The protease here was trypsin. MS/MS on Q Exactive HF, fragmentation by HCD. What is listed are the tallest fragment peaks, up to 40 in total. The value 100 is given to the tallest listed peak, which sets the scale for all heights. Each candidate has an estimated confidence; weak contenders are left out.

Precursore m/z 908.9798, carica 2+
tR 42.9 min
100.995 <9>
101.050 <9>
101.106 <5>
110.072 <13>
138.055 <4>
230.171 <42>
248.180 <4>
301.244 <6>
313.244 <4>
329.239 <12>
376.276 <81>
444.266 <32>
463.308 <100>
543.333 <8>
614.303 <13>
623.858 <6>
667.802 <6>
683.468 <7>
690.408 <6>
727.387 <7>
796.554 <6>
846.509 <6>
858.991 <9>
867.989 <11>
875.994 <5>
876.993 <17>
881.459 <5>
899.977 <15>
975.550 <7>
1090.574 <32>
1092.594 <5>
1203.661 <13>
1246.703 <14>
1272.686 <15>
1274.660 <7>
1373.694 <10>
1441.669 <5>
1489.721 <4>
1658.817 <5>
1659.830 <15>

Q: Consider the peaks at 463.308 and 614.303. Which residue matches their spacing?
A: For a gap of 150.995, the match is cysteine (C) with trioxidation, with residue mass 150.994.

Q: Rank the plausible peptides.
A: (tmt)-VDVFREDLC(triox)SK(tmt), good

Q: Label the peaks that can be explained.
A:
cleaved tag	230.171
a1	301.244
b1	329.239
y1	376.276
b2	444.266
y2	463.308
b3	543.333
y3	614.303
b4	690.408
y4	727.387
b5	846.509
precursor-H2O++	899.977
b6	975.550
b7	1090.574
b8	1203.661
y9	1373.694

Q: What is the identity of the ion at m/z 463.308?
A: You are looking at y2 at m/z 463.308, which corresponds to the last 2 residues (SK), charge 1+.

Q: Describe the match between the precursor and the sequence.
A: Since the calculated m/z is 908.9794, the error works out to +0.4 ppm.